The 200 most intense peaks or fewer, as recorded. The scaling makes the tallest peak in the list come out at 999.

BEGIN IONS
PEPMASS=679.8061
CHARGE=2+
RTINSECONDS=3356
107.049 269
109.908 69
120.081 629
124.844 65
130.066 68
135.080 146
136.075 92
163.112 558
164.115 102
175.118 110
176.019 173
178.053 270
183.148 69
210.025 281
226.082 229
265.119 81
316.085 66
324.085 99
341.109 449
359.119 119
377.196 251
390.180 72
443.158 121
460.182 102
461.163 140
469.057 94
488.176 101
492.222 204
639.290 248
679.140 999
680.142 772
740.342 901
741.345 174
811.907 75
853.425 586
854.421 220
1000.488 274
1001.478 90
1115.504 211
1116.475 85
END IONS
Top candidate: ENDFLTFDAMR, 99%
Precursor error: +0.3 ppm; Share of listed intensity explained: 49%; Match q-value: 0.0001; Source protein: General transcription and DNA repair factor IIH helicase subunit XPD (ERCC2, P18074); Protein's organism: Homo sapiens; Observed mass: 1357.598 Da
Fragment ions: 175.118 = y1, 377.196 = y3, 492.222 = y4, 639.290 = y5, 740.342 = y6, 853.425 = y7, 1000.488 = y8, 1115.504 = y9, 359.119 = b3, 226.082 = b2-H2O, 341.109 = b3-H2O, 488.176 = b4-H2O, 120.081 = imm. F, 741.345 = y6 iso1, 854.421 = y7 iso1

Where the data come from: The enzyme used for digestion was trypsin. The measurements used Q Exactive as the mass spectrometer and HCD for fragmentation.